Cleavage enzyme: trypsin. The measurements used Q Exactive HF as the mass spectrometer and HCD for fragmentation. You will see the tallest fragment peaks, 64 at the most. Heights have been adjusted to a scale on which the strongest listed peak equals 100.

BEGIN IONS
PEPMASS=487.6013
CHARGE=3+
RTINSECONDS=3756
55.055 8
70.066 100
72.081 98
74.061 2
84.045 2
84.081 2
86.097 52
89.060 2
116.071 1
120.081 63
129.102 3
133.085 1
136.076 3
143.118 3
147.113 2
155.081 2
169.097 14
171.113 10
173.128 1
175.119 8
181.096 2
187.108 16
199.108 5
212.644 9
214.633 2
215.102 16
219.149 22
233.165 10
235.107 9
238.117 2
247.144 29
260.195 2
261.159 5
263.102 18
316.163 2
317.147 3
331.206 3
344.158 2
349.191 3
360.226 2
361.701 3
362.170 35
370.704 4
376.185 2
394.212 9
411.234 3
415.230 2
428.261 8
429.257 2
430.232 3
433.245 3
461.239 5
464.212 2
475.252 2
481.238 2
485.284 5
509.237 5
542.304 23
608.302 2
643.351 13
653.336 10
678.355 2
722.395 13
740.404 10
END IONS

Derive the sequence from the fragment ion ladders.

The precursor sits at m/z 487.6013 with charge 3+, so the neutral mass is 1459.782 Da.

y series, C-terminal residue first, counted from water plus a proton (19.018):
y1 175.119: +156.101 = R
y(n) 331.206: +156.087 = a gap, perhaps R, or G + V
y(n) 428.261: +97.055 = P
y(n) 485.284: +57.023 = G
y(n) 542.304: +57.020 = G
y(n) 643.351: +101.047 = T
y(n) 740.404: +97.053 = P
Delta (MH+ - last y): 720.39 = a gap (residues unknown)

Stepping through the b ions from the N-terminus, beginning from a proton (1.007):
b2 215.102: +214.095 = a gap, perhaps D + V
b3 362.170: +147.068 = F
b4 461.239: +99.069 = V
b5 608.302: +147.063 = F

Given the precursor mass, the b ion at 608.302 and the y ion at 740.404 break bonds that are 113.09 apart: L/I

What the steps support is {214.095}FVFLPTGGP{156.087}R; they leave the rest open. I and L are not distinguished.

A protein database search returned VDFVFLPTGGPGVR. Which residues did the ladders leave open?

VD accounts for the 214.095 gap (calc. 214.095).
GV accounts for the 156.087 gap (calc. 156.090).
Its calculated mass is 1459.782 Da, and the precursor gives 1459.782.

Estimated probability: 0.99
Annotation:
- 70.066: Imm-P
- 72.081: Imm-V
- 74.061: Imm-T
- 86.097: Imm-L/I
- 120.081: Imm-F
- 155.081: int(GP)
- 171.113: int(PT-CO)
- 175.119: y1
- 181.096: int(PT-H2O)
- 187.108: a2
- 199.108: int(PT)
- 214.633: y4 2+
- 215.102: b2
- 219.149: int(FV-CO)
- 233.165: int(FL-CO)
- 235.107: int(DF-CO)
- 247.144: int(FV)
- 261.159: int(FL)
- 263.102: int(DF)
- 331.206: y3
- 344.158: b3-H2O
- 360.226: int(VFL)
- 361.701: y8-H2O 2+
- 362.170: b3
- 370.704: y8 2+
- 394.212: int(FVF)
- 411.234: y4-NH3
- 428.261: y4
- 433.245: a4
- 461.239: b4
- 485.284: y5
- 509.237: int(DFVF)
- 542.304: y6
- 608.302: b5
- 643.351: y7
- 722.395: y8-H2O
- 740.404: y8